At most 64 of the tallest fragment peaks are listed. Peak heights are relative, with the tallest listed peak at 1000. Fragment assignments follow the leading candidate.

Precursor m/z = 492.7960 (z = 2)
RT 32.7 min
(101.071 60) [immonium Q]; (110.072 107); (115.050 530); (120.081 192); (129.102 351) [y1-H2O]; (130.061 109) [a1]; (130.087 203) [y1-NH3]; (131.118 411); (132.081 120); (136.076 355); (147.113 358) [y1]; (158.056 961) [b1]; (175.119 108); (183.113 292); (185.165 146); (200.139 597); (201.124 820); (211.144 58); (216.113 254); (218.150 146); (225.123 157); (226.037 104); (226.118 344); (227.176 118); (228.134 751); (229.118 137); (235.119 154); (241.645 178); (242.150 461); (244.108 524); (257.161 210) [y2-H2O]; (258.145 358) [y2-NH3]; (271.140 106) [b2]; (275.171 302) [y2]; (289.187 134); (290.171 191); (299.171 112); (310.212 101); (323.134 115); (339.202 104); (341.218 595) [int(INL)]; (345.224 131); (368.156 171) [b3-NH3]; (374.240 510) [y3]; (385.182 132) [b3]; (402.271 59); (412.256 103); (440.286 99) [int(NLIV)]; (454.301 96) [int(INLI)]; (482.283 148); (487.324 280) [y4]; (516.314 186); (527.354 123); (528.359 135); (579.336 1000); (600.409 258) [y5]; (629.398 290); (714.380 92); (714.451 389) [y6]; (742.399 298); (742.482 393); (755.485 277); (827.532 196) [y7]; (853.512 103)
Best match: (carb)-NINLIVQK [0.90]
Formula: C43H77N13O13
Calculated monoisotopic mass: 983.5764 Da
Mass error: +1.1 ppm
Explained intensity: 34%
Cleavages seen: 7 of 7
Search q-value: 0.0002
Measured neutral mass: 983.577 Da
Order not shown by the fragments: none

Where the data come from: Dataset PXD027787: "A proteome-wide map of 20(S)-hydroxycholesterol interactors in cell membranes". The analysed material came from Mus musculus. Recorded for this sample: strain: NIH3T3; material: cell lysate; extract: biotinylated 20(S)-hydroxycholesterol probe pulldown. The proteins were cleaved with trypsin. These are HCD spectra.